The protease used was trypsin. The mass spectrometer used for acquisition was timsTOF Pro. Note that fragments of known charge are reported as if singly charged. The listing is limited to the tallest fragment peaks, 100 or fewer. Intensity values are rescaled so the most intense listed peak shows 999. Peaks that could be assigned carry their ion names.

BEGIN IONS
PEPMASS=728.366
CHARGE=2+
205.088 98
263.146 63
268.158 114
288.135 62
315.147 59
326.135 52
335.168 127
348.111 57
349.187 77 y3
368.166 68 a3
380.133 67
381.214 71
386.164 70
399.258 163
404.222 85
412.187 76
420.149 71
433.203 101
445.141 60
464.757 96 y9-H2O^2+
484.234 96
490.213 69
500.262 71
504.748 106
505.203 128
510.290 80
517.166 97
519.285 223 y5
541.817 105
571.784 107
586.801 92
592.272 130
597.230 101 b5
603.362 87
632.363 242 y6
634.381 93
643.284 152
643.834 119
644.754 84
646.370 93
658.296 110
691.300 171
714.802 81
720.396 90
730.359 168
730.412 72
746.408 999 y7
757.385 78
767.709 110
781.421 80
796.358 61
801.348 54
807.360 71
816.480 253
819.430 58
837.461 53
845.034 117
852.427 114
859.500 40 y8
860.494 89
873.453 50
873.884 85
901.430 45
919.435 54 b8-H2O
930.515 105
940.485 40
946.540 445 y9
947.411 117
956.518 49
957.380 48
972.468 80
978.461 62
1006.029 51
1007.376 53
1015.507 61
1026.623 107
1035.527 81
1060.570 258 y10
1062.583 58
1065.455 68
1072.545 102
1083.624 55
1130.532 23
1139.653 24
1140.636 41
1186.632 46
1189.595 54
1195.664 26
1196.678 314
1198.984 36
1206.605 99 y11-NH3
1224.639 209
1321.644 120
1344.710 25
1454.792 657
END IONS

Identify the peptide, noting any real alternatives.
TMYNSLNLGLSSR [99%]